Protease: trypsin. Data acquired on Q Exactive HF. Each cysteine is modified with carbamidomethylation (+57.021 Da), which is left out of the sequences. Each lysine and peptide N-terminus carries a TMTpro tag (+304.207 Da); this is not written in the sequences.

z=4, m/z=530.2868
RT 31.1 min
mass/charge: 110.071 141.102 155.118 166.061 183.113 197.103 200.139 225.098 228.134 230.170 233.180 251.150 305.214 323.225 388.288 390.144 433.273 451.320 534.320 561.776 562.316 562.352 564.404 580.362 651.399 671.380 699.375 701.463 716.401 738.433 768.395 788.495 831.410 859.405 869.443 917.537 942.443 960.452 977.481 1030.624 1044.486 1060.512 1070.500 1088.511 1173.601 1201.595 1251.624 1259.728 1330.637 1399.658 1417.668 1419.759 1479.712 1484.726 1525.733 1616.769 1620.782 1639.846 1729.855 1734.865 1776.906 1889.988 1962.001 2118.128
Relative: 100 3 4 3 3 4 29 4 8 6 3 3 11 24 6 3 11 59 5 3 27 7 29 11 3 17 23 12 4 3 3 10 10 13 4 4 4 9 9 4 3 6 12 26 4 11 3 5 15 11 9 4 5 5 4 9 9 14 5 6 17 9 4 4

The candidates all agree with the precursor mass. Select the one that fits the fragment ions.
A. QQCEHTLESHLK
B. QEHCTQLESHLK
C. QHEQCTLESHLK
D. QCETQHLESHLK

Answer B: QEHCTQLESHLK. Number of matched b and y ions: 11 for A, 17 for B, 13 for C and 11 for D.

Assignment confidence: almost certain, 99%
Matched peaks: 451.320 y1 +K, 564.404 y2 +L, 701.463 y3 +H, 788.495 y4 +S, 917.537 y5 +E, 1030.624 y6 +L, 1259.728 y8 +TQ, 1419.759 y9 +C, 433.273 b1 +Q, 562.316 b2 +E, 699.375 b3 +H, 859.405 b4 +C, 960.452 b5 +T, 1088.511 b6 +Q, 1201.595 b7 +L, 1330.637 b8 +E, 1417.668 b9 +S, 942.443 b5-H2O, 1070.500 b6-H2O, 1399.658 b9-H2O, 534.320 a2, 671.380 a3, 831.410 a4, 1060.512 a6, 1173.601 a7, 2118.128 parent, 197.103 internal SH-CO, 225.098 internal SH, 251.150 internal HL, 390.144 internal CTQ, 110.071 imm H, 305.214 whole tag